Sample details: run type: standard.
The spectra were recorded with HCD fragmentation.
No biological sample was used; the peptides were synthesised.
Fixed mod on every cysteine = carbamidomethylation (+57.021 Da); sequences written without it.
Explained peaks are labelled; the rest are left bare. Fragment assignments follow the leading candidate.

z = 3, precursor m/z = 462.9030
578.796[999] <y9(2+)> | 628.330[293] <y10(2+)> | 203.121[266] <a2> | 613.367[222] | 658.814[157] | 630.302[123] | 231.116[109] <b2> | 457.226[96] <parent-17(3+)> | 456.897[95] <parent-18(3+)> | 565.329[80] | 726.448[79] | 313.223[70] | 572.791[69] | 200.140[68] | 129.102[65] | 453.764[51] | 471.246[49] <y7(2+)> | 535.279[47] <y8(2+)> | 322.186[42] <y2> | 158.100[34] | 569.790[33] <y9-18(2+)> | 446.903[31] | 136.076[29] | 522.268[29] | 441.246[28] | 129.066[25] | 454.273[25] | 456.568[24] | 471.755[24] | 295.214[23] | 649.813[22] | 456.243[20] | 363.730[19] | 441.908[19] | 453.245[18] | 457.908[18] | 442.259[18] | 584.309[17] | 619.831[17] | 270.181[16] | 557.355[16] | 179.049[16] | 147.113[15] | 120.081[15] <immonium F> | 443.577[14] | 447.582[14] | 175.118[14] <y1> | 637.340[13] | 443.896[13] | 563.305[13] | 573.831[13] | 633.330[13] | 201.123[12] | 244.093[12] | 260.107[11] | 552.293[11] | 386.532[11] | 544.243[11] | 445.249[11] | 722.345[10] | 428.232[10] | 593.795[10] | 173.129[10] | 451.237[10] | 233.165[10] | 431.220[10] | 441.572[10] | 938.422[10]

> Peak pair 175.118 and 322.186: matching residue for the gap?
That is a gap of 147.068, so it matches phenylalanine (F) (residue mass 147.068).

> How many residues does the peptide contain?
Length: 11 residues.

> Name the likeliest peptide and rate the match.
1. MVSQSFTQRFR (99%)

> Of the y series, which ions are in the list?
y1, y2, y7, y8, y9 and y10.

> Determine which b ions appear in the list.
b2.